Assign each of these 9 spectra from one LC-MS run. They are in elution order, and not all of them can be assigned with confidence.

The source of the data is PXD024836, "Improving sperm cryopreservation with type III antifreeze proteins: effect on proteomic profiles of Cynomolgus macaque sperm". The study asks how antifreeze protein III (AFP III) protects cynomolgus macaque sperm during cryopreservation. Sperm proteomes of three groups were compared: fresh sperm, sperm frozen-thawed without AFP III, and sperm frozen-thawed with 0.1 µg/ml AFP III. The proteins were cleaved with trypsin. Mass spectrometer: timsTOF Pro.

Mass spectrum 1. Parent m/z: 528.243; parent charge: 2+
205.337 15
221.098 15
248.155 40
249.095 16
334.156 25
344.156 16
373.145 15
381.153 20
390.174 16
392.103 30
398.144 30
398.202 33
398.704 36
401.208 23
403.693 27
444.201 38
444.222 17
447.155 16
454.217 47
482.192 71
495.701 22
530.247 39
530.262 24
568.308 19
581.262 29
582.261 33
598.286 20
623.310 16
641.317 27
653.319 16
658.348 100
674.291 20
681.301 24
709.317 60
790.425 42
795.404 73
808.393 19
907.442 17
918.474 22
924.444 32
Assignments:
b3 398.144
y6^2 398.202
y7-NH3^2 454.217
y5-NH3 641.317
y5 658.348
y6 795.404
y7 924.444
Sequence: MEHEERPK
Confidence in the match: low

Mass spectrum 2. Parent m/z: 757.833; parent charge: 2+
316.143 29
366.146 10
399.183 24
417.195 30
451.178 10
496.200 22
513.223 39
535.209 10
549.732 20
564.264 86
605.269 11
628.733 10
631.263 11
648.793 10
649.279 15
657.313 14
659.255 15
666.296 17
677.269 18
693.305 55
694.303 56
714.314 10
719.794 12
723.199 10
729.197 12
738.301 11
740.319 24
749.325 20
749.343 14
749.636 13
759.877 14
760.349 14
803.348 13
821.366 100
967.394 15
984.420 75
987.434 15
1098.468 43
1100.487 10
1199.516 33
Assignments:
b3 316.143
b4-H2O 399.183
b4 417.195
b5-H2O 513.223
internal NYQE 535.209
y9^2 549.732
y5 564.264
b6-NH3 677.269
y6 693.305
b6 694.303
y12^2 714.314
precursor-NH3^2 749.325
y7-H2O 803.348
y7 821.366
y8-NH3 967.394
y8 984.420
y9 1098.468
y10 1199.516
Sequence: SN[Deamidated]LTNYQESNTSR
Confidence in the match: very high
Mods: deamidation on N2; Molecular formula: C60H95N19O27; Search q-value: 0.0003

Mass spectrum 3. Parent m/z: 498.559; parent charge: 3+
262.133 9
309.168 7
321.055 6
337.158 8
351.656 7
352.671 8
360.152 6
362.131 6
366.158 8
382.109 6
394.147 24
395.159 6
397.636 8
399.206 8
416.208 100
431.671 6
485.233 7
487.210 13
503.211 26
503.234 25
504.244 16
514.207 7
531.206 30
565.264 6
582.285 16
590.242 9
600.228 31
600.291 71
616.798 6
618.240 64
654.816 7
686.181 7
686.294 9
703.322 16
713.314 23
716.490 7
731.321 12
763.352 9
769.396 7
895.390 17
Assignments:
a3 366.158
b3 394.147
y5-H2O 485.233
b8-H2O^2 487.210
a4 503.211
y5 503.234
b4 531.206
y6-H2O 582.285
a5 590.242
b5-H2O 600.228
y6 600.291
b5 618.240
a6 703.322
b6-H2O 713.314
b6 731.321
y7 763.352
Sequence: C[Pyro-carbamidomethyl]LHHSIYPPSGDK
Confidence in the match: low

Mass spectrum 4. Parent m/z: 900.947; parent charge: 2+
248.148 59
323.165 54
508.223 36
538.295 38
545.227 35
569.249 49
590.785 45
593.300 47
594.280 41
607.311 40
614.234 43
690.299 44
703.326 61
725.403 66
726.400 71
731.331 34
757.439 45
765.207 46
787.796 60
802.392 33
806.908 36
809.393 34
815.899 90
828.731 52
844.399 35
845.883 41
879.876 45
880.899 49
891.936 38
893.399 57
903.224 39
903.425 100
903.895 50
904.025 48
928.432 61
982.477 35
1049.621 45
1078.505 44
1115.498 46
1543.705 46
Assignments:
b6-H2O 593.300
b6-NH3 594.280
y7 703.326
y8 802.392
y16-H2O^2 806.908
y16^2 815.899
precursor-H2O^2 891.936
b10-NH3 982.477
Sequence: IGPQQSISTSVGPSASQ[Deamidated]R
Confidence in the match: low

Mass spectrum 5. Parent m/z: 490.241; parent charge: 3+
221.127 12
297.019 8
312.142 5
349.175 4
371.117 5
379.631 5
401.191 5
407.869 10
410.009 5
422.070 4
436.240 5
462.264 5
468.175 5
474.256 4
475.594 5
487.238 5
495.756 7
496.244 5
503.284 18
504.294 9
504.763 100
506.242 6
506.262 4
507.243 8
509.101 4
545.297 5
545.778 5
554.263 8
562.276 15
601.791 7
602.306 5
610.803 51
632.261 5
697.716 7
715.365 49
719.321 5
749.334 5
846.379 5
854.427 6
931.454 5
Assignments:
a2 221.127
y7^2 436.240
y8-H2O^2 495.756
y4 503.284
y8^2 504.763
internal PDHR 506.242
y9^2 562.276
y10-H2O^2 601.791
y10^2 610.803
y6 715.365
Sequence: TFPDHRPDQISR
Confidence in the match: very high
Mods: none; Molecular formula: C63H97N21O20; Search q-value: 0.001

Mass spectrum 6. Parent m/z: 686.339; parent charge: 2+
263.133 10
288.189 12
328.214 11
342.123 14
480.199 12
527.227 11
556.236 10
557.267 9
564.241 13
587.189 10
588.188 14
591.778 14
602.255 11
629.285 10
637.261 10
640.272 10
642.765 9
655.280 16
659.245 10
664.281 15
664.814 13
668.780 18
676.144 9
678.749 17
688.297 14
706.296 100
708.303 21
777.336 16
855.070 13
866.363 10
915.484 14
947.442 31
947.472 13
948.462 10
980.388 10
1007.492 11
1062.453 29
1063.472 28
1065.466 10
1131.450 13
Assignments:
y6-H2O 688.297
y6 706.296
y7 777.336
y9 947.442
b10 1007.492
Sequence: PIVDGLAPEDMSK
Confidence in the match: moderate

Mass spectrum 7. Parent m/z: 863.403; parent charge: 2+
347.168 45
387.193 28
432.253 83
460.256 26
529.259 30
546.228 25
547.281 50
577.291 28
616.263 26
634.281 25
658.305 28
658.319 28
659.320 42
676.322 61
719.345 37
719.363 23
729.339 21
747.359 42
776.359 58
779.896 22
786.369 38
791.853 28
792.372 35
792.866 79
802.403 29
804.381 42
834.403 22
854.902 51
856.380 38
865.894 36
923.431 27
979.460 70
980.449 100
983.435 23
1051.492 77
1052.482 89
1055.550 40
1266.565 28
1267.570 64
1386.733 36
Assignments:
b4 347.168
b6 547.281
b7-H2O 658.319
b7 676.322
a8 719.363
b8 747.359
b9-H2O 786.369
y15^2 792.372
b9 804.381
precursor-NH3^2 854.902
y9 979.460
y12 1266.565
Sequence: AAFGLSEAGFNT[Dehydrated]AC[Carbamidomethyl]VTK
Confidence in the match: very low
Competing matches: AAFGLSEAGFNTAC[Carbamidomethyl]VT[Dehydrated]K [very low]
The fragments leave the site open.

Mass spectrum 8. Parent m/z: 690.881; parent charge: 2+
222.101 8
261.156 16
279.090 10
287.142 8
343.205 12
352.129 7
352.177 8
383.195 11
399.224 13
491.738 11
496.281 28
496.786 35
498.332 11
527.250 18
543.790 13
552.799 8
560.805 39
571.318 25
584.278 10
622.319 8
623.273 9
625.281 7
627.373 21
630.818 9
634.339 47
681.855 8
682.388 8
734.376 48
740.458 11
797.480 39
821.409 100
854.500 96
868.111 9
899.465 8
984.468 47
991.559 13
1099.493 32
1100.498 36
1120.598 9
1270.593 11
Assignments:
b2 261.156
y9^2 496.281
y9^2 iso1 496.786
y4 498.332
b4 527.250
y10^2 560.805
b5 584.278
y5 627.373
y11^2 634.339
y6 740.458
y7 797.480
y8 854.500
y9 991.559
y10 1120.598
Sequence: IFEHGGLEPLIR
Confidence in the match: very high
Mods: none; Molecular formula: C64H101N17O17; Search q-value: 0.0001

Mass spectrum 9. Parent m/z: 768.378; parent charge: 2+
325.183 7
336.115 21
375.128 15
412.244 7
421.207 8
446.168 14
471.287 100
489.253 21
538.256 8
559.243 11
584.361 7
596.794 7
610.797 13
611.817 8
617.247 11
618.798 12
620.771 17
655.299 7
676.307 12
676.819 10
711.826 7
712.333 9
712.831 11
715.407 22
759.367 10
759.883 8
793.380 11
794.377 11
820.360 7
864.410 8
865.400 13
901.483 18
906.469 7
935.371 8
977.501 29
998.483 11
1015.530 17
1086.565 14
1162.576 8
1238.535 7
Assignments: nothing assigned
Sequence: no peptide assigned